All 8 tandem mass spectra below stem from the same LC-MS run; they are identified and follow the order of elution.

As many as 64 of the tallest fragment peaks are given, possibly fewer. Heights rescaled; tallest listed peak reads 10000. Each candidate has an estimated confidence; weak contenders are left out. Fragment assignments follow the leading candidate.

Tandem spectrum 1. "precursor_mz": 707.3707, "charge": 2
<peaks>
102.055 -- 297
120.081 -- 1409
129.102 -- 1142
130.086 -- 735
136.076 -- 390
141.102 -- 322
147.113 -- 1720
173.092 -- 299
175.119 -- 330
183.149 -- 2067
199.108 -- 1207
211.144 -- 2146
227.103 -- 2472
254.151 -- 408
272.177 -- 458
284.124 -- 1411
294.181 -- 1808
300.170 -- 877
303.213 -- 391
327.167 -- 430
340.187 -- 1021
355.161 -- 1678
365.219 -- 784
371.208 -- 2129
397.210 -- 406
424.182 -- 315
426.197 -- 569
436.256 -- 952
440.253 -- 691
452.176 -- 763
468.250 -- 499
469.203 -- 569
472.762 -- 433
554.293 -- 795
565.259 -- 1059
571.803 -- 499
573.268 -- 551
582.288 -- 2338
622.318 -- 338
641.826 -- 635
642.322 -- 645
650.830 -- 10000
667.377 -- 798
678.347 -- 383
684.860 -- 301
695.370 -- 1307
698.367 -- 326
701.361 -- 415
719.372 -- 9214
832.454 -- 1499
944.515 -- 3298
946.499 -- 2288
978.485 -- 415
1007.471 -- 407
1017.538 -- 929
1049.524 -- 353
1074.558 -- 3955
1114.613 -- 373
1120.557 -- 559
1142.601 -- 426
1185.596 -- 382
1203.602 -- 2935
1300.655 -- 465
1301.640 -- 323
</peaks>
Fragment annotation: imm(E) (102.06), imm(F) (120.08), y1-18 (129.10), y1-17 (130.09), y1 (147.11), a2 (183.15), int PE-28 (199.11), b2 (211.14), int PE (227.10), int PEG (284.12), y2 (294.18), b3 (340.19), int PEGA (355.16), y3 (365.22), b4 (397.21), int PGEAA (426.20), y4 (436.26), a5 (440.25), b5 (468.25), int PEGAN (469.20), a6 (554.29), b6-17 (565.26), int PGEAAF (573.27), b6 (582.29), y6 (622.32), y13-18^2 (641.83), y13-17^2 (642.32), y13^2 (650.83), a7 (667.38), b7-17 (678.35), b7 (695.37), precursor-18^2 (698.37), y7-18 (701.36), y7 (719.37), y8 (832.45), y9 (946.50), b10 (978.49), y10 (1017.54), b11 (1049.52), y11 (1074.56), b12 (1120.56), y12-18 (1185.60), y12 (1203.60), y13 (1300.66)
Best candidate: LPEGANLPGEAAFK, probability 0.99

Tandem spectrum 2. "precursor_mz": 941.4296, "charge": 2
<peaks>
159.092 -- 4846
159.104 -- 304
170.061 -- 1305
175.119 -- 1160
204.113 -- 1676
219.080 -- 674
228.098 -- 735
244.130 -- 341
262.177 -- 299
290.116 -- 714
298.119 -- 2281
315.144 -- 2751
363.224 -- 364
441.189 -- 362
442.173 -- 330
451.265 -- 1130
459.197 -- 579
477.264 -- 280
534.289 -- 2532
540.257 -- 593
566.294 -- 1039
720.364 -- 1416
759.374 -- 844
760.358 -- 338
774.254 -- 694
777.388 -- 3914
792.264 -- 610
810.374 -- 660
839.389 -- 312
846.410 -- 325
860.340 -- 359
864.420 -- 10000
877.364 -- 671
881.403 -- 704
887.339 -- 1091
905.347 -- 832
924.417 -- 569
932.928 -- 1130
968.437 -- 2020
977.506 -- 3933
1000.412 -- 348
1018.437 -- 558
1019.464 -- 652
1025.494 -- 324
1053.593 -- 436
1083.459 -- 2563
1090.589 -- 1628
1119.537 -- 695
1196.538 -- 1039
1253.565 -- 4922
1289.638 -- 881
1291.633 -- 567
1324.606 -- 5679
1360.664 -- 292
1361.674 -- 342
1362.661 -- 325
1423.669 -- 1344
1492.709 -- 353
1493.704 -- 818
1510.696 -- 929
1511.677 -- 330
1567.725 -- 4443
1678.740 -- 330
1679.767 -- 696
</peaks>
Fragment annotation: imm(W) (159.09), y1 (175.12), int GSV (244.13), b2-17 (298.12), b2 (315.14), b4-18 (441.19), b4-17 (442.17), y3 (451.27), b4 (459.20), b5-18 (540.26), y4 (566.29), y6 (810.37), y16-18^2 (839.39), y7 (881.40), precursor-17^2 (932.93), y8 (968.44), y9 (1083.46), y10 (1196.54), y11 (1253.57), y12 (1324.61), y13 (1423.67), y14-18 (1492.71), y14-17 (1493.70), y14 (1510.70), y15 (1567.73), y16-17 (1678.74)
Best candidate: WQGSVAGLDSAEDDYLR, probability 0.99

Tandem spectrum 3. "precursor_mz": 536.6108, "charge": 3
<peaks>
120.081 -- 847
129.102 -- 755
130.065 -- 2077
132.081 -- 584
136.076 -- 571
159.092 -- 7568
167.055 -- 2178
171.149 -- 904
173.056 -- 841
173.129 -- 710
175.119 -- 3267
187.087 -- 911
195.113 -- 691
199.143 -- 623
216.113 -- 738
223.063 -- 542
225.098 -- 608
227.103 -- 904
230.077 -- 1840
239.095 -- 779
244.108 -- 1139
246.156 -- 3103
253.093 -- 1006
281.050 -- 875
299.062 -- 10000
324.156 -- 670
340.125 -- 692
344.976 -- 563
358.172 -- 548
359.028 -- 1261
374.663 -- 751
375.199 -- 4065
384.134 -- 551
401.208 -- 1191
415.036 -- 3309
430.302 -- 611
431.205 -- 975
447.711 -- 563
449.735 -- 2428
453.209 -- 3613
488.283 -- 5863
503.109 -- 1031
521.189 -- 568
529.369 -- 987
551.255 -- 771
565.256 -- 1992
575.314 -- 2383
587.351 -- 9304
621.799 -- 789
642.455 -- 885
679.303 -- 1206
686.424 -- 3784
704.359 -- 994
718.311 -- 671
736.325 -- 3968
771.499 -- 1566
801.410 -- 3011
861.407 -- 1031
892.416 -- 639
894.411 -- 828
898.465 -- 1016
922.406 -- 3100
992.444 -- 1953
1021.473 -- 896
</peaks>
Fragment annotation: imm(W) (159.09), int VV-28 (171.15), y1 (175.12), int VV (199.14), int GW-28 (216.11), b2 (225.10), int PE (227.10), int GW (244.11), y2 (246.16), b3 (340.13), y3-17 (358.17), y3 (375.20), b4 (453.21), y4 (488.28), y5 (587.35), b6 (679.30), y6 (686.42), b7-18 (718.31), b7 (736.33), a8 (894.41), b8 (922.41), b9 (1021.47)
Best candidate: HSDLPEGWVVIEAR, probability 0.99
Looks chimeric with: DHMHLNLMHLPPESLAER/4 at m/z 535.77, with b2 (253.09), b3 (384.13), b4 (521.19), y5 (575.31), y6 (704.36), y7 (801.41), b7 (861.41), y8 (898.47), b8 (992.44)

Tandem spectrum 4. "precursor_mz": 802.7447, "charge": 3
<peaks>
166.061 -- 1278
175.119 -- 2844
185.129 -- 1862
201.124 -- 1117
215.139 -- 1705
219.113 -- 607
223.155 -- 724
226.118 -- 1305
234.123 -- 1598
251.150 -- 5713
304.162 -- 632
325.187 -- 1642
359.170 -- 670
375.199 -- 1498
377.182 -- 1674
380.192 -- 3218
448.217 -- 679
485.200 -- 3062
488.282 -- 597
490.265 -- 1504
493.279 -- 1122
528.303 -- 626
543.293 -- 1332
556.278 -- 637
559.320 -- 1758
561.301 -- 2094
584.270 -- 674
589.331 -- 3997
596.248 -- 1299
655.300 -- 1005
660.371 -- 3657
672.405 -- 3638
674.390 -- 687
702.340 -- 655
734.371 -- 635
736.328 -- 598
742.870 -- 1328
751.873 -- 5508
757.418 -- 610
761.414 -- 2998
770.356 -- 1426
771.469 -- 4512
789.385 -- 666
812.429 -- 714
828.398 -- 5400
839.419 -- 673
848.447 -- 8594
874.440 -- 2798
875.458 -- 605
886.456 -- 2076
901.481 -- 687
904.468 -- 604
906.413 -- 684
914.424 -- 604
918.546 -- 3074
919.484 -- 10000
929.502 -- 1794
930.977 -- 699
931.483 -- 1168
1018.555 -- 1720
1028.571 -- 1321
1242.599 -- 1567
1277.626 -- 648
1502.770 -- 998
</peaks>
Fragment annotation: y1 (175.12), b2 (185.13), int IS (201.12), int LT (215.14), int AF (219.11), int PGA (226.12), y2 (304.16), b4-18 (325.19), y3 (375.20), int SAFA (377.18), int PGAGSD (485.20), y4 (488.28), b5 (490.27), b6-18 (543.29), b6 (561.30), y5 (589.33), y6 (660.37), b7 (674.39), y16-18^2 (742.87), y16^2 (751.87), b8-18 (757.42), y7 (761.41), y8 (848.45), y9-18 (901.48), b9 (904.47), y9 (919.48), y10 (1018.56), y13 (1277.63)
Best candidate: AISAFALTEPGAGSDVASTATLAER, probability 0.99

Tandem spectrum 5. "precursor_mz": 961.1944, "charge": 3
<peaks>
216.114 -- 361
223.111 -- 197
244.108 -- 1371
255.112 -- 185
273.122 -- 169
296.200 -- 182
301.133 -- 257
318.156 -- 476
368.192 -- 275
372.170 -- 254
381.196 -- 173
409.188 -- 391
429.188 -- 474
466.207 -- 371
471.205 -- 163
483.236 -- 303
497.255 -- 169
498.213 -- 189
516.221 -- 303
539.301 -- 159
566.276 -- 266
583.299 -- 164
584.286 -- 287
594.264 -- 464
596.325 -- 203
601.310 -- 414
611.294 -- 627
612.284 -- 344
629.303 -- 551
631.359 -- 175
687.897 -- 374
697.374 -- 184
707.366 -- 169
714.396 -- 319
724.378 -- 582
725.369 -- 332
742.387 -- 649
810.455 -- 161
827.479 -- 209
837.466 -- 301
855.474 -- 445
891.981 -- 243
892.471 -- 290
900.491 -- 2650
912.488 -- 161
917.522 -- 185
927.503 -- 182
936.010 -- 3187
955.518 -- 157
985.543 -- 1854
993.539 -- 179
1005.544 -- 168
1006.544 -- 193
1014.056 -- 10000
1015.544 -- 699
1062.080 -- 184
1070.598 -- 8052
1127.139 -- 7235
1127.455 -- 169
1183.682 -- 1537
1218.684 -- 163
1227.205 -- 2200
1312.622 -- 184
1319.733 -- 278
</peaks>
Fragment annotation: a2 (216.11), b2 (244.11), int GQS (273.12), b3 (301.13), b4 (429.19), b5-18 (498.21), b5 (516.22), a6 (601.31), b6-18 (611.29), b6 (629.30), y11^2 (631.36), y12^2 (687.90), a7 (714.40), b7-18 (724.38), b7-17 (725.37), b7 (742.39), a8 (827.48), b8-18 (837.47), b8 (855.47), y17-17^2 (891.98), y17^2 (900.49), b9 (912.49), y8 (917.52), y18-17^2 (927.50), y18^2 (936.01), precursor-17^3 (955.52), y19^2 (985.54), y20-17^2 (1005.54), y20^2 (1014.06), y21-17^2 (1062.08), y21^2 (1070.60), y22^2 (1127.14), y23^2 (1183.68), y24-17^2 (1218.68), y24^2 (1227.21), y26^2 (1319.73)
Best candidate: GWGQSIIIGVAPAGAEISTRPFQLVTGR, probability 0.90

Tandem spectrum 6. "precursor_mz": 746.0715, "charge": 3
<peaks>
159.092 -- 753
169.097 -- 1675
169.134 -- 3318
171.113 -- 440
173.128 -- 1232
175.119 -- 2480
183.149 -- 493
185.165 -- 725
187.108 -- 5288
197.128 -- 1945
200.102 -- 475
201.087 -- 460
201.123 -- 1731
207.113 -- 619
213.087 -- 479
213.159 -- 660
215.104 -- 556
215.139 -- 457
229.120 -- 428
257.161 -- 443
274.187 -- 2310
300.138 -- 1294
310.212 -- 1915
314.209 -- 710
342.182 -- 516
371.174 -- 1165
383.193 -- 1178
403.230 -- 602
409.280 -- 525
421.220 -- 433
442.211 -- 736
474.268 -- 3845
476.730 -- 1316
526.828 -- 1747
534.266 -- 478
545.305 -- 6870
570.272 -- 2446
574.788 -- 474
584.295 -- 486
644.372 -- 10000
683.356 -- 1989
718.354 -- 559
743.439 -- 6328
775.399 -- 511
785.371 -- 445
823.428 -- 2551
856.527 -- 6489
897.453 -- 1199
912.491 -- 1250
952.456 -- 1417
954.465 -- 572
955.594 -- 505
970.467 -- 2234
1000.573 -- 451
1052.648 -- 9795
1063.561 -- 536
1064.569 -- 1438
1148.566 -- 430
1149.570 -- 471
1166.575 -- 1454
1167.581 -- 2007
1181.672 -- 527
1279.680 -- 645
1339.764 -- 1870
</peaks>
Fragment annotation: int PA (169.10), int VP-28 (169.13), int LG (171.11), y1 (175.12), int VL-28 (185.17), a2 (187.11), int VP (197.13), int AQ (200.10), int AE (201.09), int EV-28 (201.12), int VL (213.16), b2 (215.10), int EV (229.12), y2-17 (257.16), y2 (274.19), int PAM (300.14), int PVL (310.21), int PAMA (371.17), b4 (383.19), y3 (403.23), int PVLV (409.28), int PAMAA (442.21), y4 (474.27), y10^2 (526.83), y5 (545.31), int PAMAAQ (570.27), y6 (644.37), y7 (743.44), y8 (856.53), b9 (897.45), b10 (954.47), y9 (955.59), y10 (1052.65), y13 (1339.76)
Best candidate: DVPAMAAQLGTEPVLVVAAEVR, probability 0.99

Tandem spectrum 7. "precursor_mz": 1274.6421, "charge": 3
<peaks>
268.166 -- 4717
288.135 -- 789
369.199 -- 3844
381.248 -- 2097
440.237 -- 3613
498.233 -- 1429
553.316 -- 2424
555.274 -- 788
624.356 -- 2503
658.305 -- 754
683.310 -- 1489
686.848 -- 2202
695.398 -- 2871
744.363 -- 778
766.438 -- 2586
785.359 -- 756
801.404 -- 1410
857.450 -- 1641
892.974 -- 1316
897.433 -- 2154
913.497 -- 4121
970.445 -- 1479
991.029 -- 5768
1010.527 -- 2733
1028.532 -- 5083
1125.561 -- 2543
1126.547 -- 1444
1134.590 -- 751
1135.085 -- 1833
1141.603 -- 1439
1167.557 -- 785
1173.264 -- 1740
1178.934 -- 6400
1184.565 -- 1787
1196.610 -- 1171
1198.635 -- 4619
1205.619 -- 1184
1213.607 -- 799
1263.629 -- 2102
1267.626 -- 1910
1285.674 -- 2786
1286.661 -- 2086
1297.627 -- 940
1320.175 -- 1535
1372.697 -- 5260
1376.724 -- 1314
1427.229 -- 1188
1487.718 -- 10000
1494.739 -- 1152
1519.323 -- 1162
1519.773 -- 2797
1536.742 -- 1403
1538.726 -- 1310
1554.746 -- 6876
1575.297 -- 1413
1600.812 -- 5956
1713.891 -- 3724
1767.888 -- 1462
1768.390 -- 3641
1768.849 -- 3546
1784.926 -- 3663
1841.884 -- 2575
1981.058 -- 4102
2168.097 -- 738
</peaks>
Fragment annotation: int PVA (268.17), b2 (288.14), y3 (369.20), int PVAL (381.25), y4 (440.24), int PGSQQ (498.23), y5 (553.32), y6 (624.36), y14^2 (686.85), y7 (695.40), y15^2 (744.36), y8 (766.44), b7 (785.36), y17^2 (857.45), y18^2 (892.97), y9 (913.50), b9 (970.45), y20^2 (991.03), y10-18 (1010.53), y10 (1028.53), y23-18^2 (1125.56), y23^2 (1134.59), y23^2+i (1135.09), y11 (1141.60), b11-17 (1167.56), y36^3 (1178.93), b11 (1184.57), y25-18^2 (1196.61), y12 (1198.64), y25^2 (1205.62), y13 (1285.67), y14 (1372.70), y15 (1487.72), b15-18 (1536.74), b15 (1554.75), y16 (1600.81), y17 (1713.89), y36^2 (1767.89), y36^2+i (1768.39), y18 (1784.93), b18 (1841.88), y20 (1981.06)
Best candidate: WTPGSQQGQTLLDAATGEPVALIDSSGIDFAAALAHGR, probability 0.99

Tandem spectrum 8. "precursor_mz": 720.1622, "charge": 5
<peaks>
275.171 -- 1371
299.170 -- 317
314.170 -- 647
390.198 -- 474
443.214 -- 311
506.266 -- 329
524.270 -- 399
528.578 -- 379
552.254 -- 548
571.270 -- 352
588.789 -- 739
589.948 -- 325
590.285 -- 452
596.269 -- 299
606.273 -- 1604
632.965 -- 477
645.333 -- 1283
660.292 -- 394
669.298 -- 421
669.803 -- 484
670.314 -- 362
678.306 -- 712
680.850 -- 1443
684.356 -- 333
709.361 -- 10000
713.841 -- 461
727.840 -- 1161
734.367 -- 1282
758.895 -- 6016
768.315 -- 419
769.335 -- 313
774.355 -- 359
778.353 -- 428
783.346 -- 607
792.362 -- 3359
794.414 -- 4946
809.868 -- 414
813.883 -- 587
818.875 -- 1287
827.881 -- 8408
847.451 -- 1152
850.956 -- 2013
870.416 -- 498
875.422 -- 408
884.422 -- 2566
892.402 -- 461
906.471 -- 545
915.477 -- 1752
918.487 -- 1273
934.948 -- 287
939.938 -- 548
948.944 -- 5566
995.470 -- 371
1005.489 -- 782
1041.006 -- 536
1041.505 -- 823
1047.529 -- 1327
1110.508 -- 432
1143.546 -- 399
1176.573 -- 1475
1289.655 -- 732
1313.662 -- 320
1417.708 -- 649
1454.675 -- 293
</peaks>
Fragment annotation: y3 (275.17), int AVGA (299.17), int EAI (314.17), y4 (390.20), int EAIE (443.21), y15^3 (506.27), y10^2 (524.27), b15^3 (528.58), b16^3 (552.25), y11^2 (588.79), b17^3 (589.95), b17^3+i (590.29), b5 (596.27), y6 (606.27), b18^3 (632.97), y12^2 (645.33), b13-18^2 (669.30), b13-18^2+i (669.80), b13^2 (678.31), y13^2 (680.85), y14^2 (709.36), b14^2 (727.84), y7 (734.37), y15^2 (758.90), b7 (768.32), b15^2 (792.36), y16^2 (794.41), b16-18^2 (818.88), b16^2 (827.88), y8 (847.45), y17^2 (850.96), b17-18^2 (875.42), b17^2 (884.42), y18-18^2 (906.47), y18^2 (915.48), y9 (918.49), b18-18^2 (939.94), b18^2 (948.94), b9 (995.47), b19^2 (1005.49), b20^2 (1041.01), b20^2+i (1041.51), y10 (1047.53), b10 (1110.51), y11 (1176.57), y12 (1289.66), y14 (1417.71), b14 (1454.68)
Best candidate: SLEEHGDKVDGSTVEAIELAVGALEEALKSEDAGK, probability 0.99

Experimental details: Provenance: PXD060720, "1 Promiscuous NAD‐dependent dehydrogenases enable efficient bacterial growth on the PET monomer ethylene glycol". organism=Paracoccus denitrificans SD1. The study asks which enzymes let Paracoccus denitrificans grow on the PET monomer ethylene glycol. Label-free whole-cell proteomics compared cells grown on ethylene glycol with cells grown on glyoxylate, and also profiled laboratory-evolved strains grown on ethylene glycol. For digestion, trypsin was used. The instrument in this experiment was Orbitrap Exploris 480; ions were fragmented by HCD.